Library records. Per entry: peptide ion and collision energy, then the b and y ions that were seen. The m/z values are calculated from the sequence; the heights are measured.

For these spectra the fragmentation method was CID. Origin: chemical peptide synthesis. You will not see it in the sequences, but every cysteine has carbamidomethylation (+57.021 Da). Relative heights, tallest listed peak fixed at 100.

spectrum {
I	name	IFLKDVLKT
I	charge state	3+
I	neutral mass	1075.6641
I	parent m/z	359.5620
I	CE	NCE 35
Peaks
    (408.763) 100 (y7(2+))
    (482.297) 58 (y8(2+))
    (261.160) 18 (b2)
    (120.066) 13 (y1)
    (309.186) 4 (b5(2+))
    (460.313) 3 (y4)
    (352.221) 3 (y6(2+))
    (575.340) 2 (y5)
    (288.174) 1 (y5(2+))
    (230.660) 1 (y4(2+))
    (374.244) 1 (b3)
    (479.310) 1 (b8(2+))
    (617.366) 1 (b5)
    (716.434) 1 (b6)
    (248.160) 1 (y2)
    (251.673) 1 (b4(2+))
    (703.435) 1 (y6)
    (415.263) 1 (b7(2+))
    (829.518) 1 (b7)
}

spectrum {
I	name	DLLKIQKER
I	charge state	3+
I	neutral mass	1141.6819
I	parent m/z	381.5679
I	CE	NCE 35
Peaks
    (457.793) 100 (y7(2+))
    (229.118) 27 (b2)
    (673.399) 13 (y5)
    (432.257) 11 (y3)
    (304.162) 9 (y2)
    (514.335) 8 (y8(2+))
    (560.315) 5 (y4)
    (175.119) 4 (y1)
    (342.202) 3 (b3)
    (356.224) 1 (b6(2+))
    (216.632) 1 (y3(2+))
    (484.792) 1 (b8(2+))
    (583.381) 1 (b5)
    (470.297) 1 (b4)
    (401.251) 1 (y6(2+))
    (711.440) 1 (b6)
    (235.652) 1 (b4(2+))
    (801.494) 1 (y6)
    (152.584) 1 (y2(2+))
    (839.535) 1 (b7)
    (280.661) 1 (y4(2+))
}

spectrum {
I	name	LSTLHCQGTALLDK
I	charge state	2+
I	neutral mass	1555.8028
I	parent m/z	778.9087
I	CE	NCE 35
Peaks
    (1005.503) 100 (y9)
    (1142.562) 77 (y10)
    (571.785) 74 (y10(2+))
    (678.851) 46 (y12(2+))
    (1182.594) 40 (b11)
    (1295.678) 33 (b12)
    (717.414) 30 (y7)
    (1410.705) 29 (b13)
    (628.327) 25 (y11(2+))
    (722.367) 25 (y13(2+))
    (552.314) 24 (b5)
    (1069.510) 22 (b10)
    (845.473) 19 (y8)
    (712.345) 18 (b6)
    (488.308) 17 (y4)
    (375.224) 17 (y3)
    (840.403) 15 (b7)
    (559.345) 13 (y5)
    (262.140) 13 (y2)
    (998.472) 13 (b9)
    (1255.646) 8 (y11)
    (535.258) 8 (b10(2+))
    (705.856) 7 (b13(2+))
    (660.393) 7 (y6)
    (897.425) 6 (b8)
    (591.800) 4 (b11(2+))
    (648.342) 3 (b12(2+))
    (302.171) 3 (b3)
    (503.255) 2 (y9(2+))
    (1356.694) 2 (y12)
    (415.255) 1 (b4)
    (499.740) 1 (b9(2+))
    (449.216) 1 (b8(2+))
    (1443.726) 1 (y13)
    (423.240) 1 (y8(2+))
}